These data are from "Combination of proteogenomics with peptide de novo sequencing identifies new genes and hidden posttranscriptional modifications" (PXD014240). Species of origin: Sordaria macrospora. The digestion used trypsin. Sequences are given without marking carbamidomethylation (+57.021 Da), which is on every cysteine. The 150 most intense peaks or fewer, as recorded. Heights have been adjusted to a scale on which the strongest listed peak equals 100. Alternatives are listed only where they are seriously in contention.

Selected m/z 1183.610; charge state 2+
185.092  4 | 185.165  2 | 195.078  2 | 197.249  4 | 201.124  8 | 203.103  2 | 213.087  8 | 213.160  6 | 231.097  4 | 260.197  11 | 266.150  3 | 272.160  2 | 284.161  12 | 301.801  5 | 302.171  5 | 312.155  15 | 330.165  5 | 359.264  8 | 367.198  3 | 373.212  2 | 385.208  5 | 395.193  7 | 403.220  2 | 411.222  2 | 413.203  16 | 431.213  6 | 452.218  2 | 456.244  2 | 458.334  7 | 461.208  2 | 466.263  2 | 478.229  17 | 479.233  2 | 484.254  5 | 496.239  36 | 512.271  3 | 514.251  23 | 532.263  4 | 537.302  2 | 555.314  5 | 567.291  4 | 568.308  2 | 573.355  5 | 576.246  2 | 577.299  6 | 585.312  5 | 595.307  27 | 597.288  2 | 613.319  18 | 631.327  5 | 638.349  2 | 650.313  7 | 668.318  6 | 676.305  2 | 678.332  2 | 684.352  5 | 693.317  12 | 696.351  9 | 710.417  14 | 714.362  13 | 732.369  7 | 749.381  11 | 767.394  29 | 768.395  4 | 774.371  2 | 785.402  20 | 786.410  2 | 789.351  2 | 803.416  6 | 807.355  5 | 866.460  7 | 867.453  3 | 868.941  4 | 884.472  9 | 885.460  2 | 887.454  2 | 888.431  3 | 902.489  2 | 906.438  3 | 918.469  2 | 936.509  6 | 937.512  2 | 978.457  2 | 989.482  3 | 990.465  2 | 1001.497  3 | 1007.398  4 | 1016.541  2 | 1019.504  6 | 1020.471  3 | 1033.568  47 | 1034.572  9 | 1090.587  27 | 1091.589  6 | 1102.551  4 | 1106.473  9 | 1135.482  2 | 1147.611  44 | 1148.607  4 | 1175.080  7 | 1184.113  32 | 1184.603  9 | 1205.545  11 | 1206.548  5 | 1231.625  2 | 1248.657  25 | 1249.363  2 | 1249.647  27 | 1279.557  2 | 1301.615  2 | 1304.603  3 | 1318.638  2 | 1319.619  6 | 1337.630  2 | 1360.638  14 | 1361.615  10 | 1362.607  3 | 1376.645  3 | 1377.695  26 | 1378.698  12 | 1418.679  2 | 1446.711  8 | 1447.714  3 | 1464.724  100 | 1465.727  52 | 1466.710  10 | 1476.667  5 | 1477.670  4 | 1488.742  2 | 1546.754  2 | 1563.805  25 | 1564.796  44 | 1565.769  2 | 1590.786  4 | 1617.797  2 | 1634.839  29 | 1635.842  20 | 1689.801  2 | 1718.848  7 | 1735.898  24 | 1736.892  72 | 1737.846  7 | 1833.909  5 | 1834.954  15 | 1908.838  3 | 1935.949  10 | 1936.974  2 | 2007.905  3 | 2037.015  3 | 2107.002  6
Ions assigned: 260.197: y2 +LK, 359.264: y3 +V, 458.334: y4 +V, 573.355: y5 +D, 710.417: y6 +H, 936.509: y8 +PE, 1033.568: y9 +P, 1090.587: y10 +G, 1147.611: y11 +G, 1248.657: y12 +T, 1377.695: y13 +E, 1464.724: y14 +S, 1563.805: y15 +V, 1634.839: y16 +A, 1735.898: y17 +T, 1834.954: y18 +V, 2037.015: y20 +TT, 231.097: b2 +ET, 330.165: b3 +V, 431.213: b4 +T, 532.263: b5 +T, 631.327: b6 +V, 732.369: b7 +T, 803.416: b8 +A, 902.489: b9 +V, 2107.002: b21, 1016.541: y9-NH3, 1231.625: y12-NH3, 1446.711: y14-H2O, 1546.754: y15-NH3, 1617.797: y16-NH3, 1718.848: y17-NH3, 213.087: b2-H2O, 312.155: b3-H2O, 413.203: b4-H2O, 514.251: b5-H2O, 613.319: b6-H2O, 714.362: b7-H2O, 785.402: b8-H2O, 884.472: b9-H2O, 888.431: b18-H2O++, 203.103: a2, 302.171: a3, 403.220: a4, 1175.080: precursor-NH3++, 185.165: int VL-CO, 201.124: int TV, 213.160: int VL, 272.160: int VTA, 786.410: b8-H2O isotope, 937.512: y8 isotope, 1034.572: y9 isotope, 1091.589: y10 isotope, 1148.607: y11 isotope, 1378.698: y13 isotope, 1447.714: y14-H2O isotope, 1465.727: y14 isotope, 1564.796: y15 isotope, 1635.842: y16 isotope
Call: ETVTTVTAVSETGGPPEHDVVLK (prob. 99%)
PTMs: none | Formula: C102H168N26O38 | Calculated mass: 2365.2013 Da | Bonds covered: 19 of 22 | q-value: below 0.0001 | Protein match: AMP-activated protein kinase glycogen-binding domain-containing protein (SMACR_07073, A0A8S8ZLW7) | Taxon: Sordaria macrospora | Neutral mass: 2365.205 Da | Residues the ladder does not order: E1-T2, P16-E17, L22-K23